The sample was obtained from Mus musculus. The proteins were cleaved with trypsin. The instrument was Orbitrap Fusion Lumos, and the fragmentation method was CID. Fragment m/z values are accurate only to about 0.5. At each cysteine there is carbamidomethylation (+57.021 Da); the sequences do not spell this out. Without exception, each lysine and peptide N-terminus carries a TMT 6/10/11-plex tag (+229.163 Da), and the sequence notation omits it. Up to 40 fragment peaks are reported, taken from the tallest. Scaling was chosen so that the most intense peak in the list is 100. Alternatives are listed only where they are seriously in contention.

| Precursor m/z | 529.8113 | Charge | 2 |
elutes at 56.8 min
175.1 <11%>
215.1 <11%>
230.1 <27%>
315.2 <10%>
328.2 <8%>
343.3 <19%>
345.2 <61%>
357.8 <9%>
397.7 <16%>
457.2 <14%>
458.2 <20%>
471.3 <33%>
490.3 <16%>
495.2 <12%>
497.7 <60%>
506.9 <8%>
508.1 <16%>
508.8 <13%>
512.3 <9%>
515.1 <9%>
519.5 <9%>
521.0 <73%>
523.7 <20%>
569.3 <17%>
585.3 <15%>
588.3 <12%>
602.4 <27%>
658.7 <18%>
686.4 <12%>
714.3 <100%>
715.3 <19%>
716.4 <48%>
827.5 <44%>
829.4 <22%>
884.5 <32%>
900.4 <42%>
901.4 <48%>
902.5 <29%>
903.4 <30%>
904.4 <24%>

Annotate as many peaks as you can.
ion	m/z
y1	175.1
y3	345.2
y5	588.3
y6	716.4
b1	343.3
b2	471.3
b3	585.3
b4	714.3
b5	827.5
b6	884.5
y2-NH3	215.1
y3-NH3	328.2
y4-NH3	457.2
a1	315.2
a4	686.4
p-H2O²⁺	521.0
b4 13C	715.3

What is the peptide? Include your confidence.
LQNELGR 99%

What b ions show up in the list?
b1, b2, b3, b4, b5 and b6.

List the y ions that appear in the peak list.
y1, y3, y5 and y6.

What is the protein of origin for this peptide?
Lanosterol synthase (Lss, Q8BLN5), residues 27 to 33.

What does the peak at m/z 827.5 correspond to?
m/z 827.5 corresponds to b5, i.e. the first 5 residues (LQNEL), charge 1+.